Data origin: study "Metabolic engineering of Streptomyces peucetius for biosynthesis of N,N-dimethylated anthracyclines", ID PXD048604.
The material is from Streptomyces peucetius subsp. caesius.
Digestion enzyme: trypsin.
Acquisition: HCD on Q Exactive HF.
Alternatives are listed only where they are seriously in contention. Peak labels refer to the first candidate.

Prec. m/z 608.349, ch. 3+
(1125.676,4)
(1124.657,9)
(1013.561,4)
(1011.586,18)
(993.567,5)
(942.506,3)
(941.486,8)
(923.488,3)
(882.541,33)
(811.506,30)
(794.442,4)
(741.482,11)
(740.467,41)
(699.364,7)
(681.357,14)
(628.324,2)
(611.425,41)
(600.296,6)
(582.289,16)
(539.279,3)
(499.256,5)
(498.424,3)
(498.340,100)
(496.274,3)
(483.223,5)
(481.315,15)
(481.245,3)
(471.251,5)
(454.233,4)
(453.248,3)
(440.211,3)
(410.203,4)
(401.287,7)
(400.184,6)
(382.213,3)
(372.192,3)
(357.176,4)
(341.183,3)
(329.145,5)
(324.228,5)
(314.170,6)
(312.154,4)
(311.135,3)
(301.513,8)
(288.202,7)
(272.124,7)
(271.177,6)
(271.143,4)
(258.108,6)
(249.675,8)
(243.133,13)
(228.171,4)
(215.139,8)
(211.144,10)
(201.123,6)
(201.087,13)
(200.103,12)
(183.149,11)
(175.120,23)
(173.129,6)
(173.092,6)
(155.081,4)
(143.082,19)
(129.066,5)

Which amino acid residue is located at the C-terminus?
It is arginine (R).

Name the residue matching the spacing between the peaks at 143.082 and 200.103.
Between the peaks lies a gap of 57.021, matching glycine (G), for which the residue mass is 57.021.

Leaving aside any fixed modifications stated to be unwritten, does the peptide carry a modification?
None.

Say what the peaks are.
175.120,y1 +R
288.202,y2 +L
401.287,y3 +L
498.340,y4 +P
249.675,y4^2
611.425,y5 +L
740.467,y6 +E
811.506,y7 +A
882.541,y8 +A
1011.586,y9 +E
143.082,b2 +AA
200.103,b3 +G
271.143,b4 +A
400.184,b5 +E
499.256,b6 +V
600.296,b7 +T
699.364,b8 +V
941.486,b10 +LE
271.177,y2-17
481.315,y4-17
993.567,y9-18
481.245,b6-18
582.289,b7-18
681.357,b8-18
794.442,b9-18
923.488,b10-18
129.066,AG internal
173.092,AE-28 internal
173.129,VT-28 internal
183.149,LP-28 internal
201.087,AE internal
201.123,VT internal
211.144,LP internal
215.139,LE-28 internal
243.133,LE internal
258.108,GAE internal
272.124,EAA internal
314.170,LEA internal
324.228,LPL internal
329.145,AGAE internal
357.176,GAEV internal

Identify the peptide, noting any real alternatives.
AAGAEVTVLEAAELPLLR (confidence 99%)

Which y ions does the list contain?
y1, y2, y3, y4, y5, y6, y7, y8 and y9.